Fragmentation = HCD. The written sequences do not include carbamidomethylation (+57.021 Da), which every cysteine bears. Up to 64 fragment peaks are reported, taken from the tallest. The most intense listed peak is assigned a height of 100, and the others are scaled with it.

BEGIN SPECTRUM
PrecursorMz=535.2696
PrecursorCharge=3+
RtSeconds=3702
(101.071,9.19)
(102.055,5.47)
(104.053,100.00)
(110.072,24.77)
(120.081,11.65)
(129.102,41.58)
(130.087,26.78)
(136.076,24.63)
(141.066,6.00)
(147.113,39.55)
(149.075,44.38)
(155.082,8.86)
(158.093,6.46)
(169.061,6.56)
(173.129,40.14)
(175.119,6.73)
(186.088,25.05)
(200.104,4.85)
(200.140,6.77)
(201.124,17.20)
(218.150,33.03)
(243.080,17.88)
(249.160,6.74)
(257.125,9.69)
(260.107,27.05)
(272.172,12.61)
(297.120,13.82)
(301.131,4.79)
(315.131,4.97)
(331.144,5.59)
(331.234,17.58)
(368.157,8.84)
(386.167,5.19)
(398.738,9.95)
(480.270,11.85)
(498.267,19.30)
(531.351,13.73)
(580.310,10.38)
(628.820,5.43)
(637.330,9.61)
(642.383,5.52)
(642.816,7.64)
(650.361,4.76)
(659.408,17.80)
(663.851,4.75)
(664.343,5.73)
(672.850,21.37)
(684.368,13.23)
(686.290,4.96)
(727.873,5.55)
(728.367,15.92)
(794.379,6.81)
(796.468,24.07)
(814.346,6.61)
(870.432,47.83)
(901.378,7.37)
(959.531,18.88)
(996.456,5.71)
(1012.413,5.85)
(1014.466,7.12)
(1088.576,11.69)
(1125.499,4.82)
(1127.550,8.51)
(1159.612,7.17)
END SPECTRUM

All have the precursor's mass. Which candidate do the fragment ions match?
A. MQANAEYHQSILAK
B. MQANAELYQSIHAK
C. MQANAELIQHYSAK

The answer is A, MQANAEYHQSILAK. Series b and y, matched ions: 16 for A, 11 for B and 11 for C.

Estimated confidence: firm
Fragment annotation: 101.071 (Q immonium); 102.055 (E immonium); 104.053 (M immonium); 110.072 (H immonium); 129.102 (y1-H2O); 130.087 (y1-NH3); 136.076 (Y immonium); 147.113 (y1); 158.093 (AN-CO internal); 186.088 (AN internal); 200.104 (QA internal); 200.140 (y2-H2O); 201.124 (y2-NH3); 218.150 (y2); 243.080 (b2-NH3); 257.125 (ANA internal); 260.107 (b2); 297.120 (NAE-H2O internal); 301.131 (YH internal); 315.131 (NAE internal); 331.144 (b3); 331.234 (y3); 386.167 (ANAE internal); 398.738 (y7 2+); 480.270 (y8 2+); 531.351 (y5); 580.310 (y10 2+); 628.820 (y11-NH3 2+); 637.330 (y11 2+); 642.383 (y6-NH3); 659.408 (y6); 663.851 (y12-H2O 2+); 664.343 (y12-NH3 2+); 672.850 (y12 2+); 727.873 (y13-H2O 2+); 728.367 (y13-NH3 2+); 796.468 (y7); 959.531 (y8); 1088.576 (y9); 1159.612 (y10)